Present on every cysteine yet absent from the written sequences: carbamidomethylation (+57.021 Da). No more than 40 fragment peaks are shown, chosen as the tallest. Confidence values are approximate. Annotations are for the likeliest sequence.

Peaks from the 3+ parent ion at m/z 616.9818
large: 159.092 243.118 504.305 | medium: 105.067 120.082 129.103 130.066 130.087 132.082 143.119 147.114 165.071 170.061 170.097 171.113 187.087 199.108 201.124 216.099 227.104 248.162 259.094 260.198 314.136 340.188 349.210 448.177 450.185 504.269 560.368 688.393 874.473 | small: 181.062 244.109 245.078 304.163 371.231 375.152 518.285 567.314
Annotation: 120.08: imm(F) | 129.10: y1-H2O+ | 130.09: y1-NH3+ | 147.11: y1+ | 159.09: imm(W) | 216.10: b2+ | 260.20: y2+ | 314.14: int PES | 371.23: y3-H2O+ | 518.29: y4+ | 688.39: y6+ | 874.47: y7+
Candidate: SQFPESWLWGIEELK
Confidence in the match: 0.90
Next best: -
Modifications: none; Molecular formula: C88H125N19O25; Monoisotopic mass: 1847.9094 Da; Matched intensity: 32%; Cleavages seen: 6 of 14; From protein: Complement C3 (C3, F7BTW7); Location: 764-778; Neutral mass: 1847.924 Da; Order not shown by the fragments: S1-Q2, F3-L8, G10-I11

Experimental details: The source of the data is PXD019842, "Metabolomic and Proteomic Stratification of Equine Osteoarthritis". organism=Equus caballus. Digested with trypsin. Instrument of acquisition: Q Exactive.